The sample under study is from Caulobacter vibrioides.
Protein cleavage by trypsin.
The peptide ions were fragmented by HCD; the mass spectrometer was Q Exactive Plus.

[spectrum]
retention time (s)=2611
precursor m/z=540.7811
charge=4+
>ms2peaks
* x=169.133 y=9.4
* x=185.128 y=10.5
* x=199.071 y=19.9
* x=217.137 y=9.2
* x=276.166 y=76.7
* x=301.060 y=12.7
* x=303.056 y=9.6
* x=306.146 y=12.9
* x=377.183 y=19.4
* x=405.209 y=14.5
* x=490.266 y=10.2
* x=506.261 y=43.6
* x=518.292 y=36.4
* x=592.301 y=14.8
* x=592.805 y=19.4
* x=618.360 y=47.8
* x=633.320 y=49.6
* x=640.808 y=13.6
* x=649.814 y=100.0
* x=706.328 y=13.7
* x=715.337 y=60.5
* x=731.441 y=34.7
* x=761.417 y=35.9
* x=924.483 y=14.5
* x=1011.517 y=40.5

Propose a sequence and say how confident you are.
1. LKSAFALMDTASYKDIETR, secure, 99%

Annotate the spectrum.
185.128 is int(AL) | 276.166 is y2 | 306.146 is int(SAF) | 377.183 is int(SAFA) | 405.209 is y3 | 506.261 is y8(2+) | 518.292 is y4 | 592.301 is y10(2+) | 592.805 is y10(2+) 13C | 618.360 is b6 | 633.320 is y5 | 640.808 is y11-18(2+) | 649.814 is y11(2+) | 706.328 is y12-18(2+) | 715.337 is y12(2+) | 731.441 is b7 | 761.417 is y6 | 924.483 is y7 | 1011.517 is y8